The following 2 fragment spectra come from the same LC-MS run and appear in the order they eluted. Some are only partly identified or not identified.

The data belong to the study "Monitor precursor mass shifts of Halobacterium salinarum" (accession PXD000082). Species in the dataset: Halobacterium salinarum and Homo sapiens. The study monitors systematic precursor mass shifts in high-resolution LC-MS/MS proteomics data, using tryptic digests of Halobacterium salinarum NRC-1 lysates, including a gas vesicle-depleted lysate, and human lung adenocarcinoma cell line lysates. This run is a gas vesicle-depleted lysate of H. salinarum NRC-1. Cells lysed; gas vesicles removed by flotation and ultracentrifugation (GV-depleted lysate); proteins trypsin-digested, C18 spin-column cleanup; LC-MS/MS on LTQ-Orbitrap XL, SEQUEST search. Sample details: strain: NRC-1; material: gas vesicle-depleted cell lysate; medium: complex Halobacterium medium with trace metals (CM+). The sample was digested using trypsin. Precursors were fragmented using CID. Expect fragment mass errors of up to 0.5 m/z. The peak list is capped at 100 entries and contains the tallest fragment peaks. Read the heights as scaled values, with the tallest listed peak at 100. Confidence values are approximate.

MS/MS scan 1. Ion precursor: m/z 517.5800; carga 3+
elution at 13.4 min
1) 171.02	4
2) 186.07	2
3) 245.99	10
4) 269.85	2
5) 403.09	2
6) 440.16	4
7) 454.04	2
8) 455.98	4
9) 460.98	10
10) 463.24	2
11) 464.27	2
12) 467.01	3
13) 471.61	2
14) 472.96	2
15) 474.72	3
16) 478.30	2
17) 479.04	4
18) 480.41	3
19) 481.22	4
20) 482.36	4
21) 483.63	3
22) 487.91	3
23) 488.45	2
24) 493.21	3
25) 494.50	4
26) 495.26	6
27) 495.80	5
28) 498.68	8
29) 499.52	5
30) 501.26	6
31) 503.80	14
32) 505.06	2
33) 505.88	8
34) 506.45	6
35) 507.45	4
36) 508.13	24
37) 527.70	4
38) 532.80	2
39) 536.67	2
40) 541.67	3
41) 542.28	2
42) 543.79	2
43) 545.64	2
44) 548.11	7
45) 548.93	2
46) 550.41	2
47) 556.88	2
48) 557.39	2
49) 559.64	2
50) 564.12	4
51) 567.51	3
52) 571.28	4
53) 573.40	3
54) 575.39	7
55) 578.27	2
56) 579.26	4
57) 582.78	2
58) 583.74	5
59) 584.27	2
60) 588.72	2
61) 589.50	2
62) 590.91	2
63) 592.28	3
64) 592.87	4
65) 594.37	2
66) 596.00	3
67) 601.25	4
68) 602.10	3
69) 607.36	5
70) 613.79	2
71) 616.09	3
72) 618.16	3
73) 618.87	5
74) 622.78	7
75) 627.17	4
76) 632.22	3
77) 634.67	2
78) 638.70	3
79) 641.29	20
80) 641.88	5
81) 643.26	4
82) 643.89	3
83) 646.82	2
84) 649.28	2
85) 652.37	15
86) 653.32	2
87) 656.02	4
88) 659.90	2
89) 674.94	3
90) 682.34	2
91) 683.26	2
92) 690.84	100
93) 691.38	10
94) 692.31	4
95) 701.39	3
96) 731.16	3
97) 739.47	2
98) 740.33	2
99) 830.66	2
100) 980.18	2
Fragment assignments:
641.29	y11++
690.84	y12++ +V
171.02	b2 +AV
652.37	b7-NH3
460.98	b9++ or y12+++
653.32	b7-NH3 iso1
Interpretation: AVVDAVNNHDDPER
Confidence: 70%
Other candidates: n/a

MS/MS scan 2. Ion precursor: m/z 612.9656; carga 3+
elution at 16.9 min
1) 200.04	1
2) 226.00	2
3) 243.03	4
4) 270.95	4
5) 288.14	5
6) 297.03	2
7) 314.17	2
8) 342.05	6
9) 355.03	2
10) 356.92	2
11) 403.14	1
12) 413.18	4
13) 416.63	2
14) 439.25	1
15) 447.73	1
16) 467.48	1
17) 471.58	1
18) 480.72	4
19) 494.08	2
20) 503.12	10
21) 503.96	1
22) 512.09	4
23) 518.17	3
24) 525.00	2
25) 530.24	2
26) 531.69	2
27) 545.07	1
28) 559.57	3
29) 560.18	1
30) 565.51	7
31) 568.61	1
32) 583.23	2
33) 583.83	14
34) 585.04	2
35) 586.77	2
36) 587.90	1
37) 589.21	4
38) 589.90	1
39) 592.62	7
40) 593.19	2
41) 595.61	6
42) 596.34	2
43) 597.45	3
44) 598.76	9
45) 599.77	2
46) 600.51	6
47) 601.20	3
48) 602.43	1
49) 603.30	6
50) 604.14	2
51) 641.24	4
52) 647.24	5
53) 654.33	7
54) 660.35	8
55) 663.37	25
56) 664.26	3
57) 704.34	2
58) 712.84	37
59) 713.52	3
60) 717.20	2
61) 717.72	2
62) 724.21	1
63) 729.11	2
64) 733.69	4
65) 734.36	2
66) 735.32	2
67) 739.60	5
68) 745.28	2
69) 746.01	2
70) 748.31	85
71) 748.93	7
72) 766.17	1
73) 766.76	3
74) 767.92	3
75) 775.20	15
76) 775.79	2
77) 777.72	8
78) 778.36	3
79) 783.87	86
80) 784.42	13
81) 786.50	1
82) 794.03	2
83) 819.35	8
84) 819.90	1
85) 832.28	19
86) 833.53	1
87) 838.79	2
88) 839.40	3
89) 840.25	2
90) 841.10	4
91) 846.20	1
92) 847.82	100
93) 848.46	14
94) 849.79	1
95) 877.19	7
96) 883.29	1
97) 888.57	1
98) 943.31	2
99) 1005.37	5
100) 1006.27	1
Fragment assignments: -
Interpretation: unknown